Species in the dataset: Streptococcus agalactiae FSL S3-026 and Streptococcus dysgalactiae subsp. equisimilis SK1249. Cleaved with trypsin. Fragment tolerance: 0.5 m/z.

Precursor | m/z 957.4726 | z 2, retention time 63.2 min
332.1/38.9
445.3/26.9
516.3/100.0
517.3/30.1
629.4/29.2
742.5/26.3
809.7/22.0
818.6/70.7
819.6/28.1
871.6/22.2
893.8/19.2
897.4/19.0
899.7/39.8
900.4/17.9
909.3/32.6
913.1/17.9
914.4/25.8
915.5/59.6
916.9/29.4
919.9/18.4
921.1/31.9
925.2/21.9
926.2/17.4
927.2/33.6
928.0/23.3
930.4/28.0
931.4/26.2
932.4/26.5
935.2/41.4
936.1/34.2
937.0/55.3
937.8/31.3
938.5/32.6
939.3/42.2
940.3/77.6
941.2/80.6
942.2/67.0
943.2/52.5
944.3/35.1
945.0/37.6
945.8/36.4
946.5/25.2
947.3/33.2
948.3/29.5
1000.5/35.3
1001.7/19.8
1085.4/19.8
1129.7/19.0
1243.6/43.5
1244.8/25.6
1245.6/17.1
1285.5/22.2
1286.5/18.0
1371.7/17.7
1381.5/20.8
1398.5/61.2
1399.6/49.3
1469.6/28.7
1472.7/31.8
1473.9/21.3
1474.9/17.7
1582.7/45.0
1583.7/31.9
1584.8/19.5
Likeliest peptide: MFYTQNEEELIALGQK
Probability correct: 99%
Mods: none; Theoretical neutral mass: 1912.9241 Da; Error: +3.4 ppm; Bonds covered: 12 of 15; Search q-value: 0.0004
Labelled peaks: 332.1 -> y3, 445.3 -> y4, 516.3 -> y5, 629.4 -> y6, 742.5 -> y7, 871.6 -> y8, 1000.5 -> y9, 1129.7 -> y10, 1243.6 -> y11, 1371.7 -> y12, 1472.7 -> y13, 818.6 -> y14++, 914.4 -> b7, 1285.5 -> b10, 1398.5 -> b11, 1469.6 -> b12, 1582.7 -> b13, 897.4 -> b7-NH3, 1381.5 -> b11-NH3, 517.3 -> y5 isotope, 1244.8 -> y11 isotope, 1286.5 -> b10 isotope, 1399.6 -> b11 isotope, 1473.9 -> y13 isotope, 1583.7 -> b13 isotope